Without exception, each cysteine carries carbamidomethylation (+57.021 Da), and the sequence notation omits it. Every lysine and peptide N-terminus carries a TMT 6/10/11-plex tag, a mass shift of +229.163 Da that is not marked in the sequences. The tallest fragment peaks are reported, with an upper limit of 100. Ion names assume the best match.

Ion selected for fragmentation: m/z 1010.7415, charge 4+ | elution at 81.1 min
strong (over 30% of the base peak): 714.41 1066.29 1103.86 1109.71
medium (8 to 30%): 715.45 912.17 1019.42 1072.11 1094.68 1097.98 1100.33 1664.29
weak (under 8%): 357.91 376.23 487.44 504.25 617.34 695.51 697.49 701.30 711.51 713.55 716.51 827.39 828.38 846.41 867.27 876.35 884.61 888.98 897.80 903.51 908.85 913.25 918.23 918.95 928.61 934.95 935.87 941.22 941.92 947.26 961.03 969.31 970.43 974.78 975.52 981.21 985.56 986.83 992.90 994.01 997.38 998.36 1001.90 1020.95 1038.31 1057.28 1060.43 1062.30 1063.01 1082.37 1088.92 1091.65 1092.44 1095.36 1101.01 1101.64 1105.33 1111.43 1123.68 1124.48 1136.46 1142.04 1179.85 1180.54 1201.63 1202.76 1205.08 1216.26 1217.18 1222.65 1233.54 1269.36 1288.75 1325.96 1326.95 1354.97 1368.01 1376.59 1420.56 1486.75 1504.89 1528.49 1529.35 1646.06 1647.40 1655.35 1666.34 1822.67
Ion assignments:
y(1)	376.23
y(2)	504.25
y(3)	617.34
b(4)	701.30
y(4)	714.41
y(4)+i	715.45
y(5)	827.39
y(5)+i	828.38
b(13)(2+)	876.35
b(14)(2+) or b(22)-18(3+)	912.17
y(7)	985.56
b(25)(3+)	1019.42
b(17)(2+)	1066.29
b(27)(3+)	1072.11
y(8) or y(18)-18(2+)	1100.33
y(18)(2+)	1109.71
y(9)	1201.63
y(9)+i	1202.76
y(10)	1288.75
Best candidate: LENDLFGPHDCSHAPPDNYQNTSTDGTLPLQK (almost certain, 99%)
Modifications: only the fixed ones; Chemical formula: C169[13C]8H269N45[15N]2O59S; Source protein: Exosome complex component 10 (Exosc10, P56960); Stretches of unproven order: L1-D4, L5-H13, P15-D17, N18-T22, T24-D25, G26-T27

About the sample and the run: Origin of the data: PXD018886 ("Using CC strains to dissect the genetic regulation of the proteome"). This one is from Mus musculus. Experimental condition: material: liver; strain: Collaborative Cross inbred strains (mixed); mixed: 10 Collaborative Cross mice of both sexes plus pooled reference channel. The protease used was trypsin. Acquired on Orbitrap Fusion Lumos with CID. Fragments were measured at unit resolution, so match them within 0.5 m/z.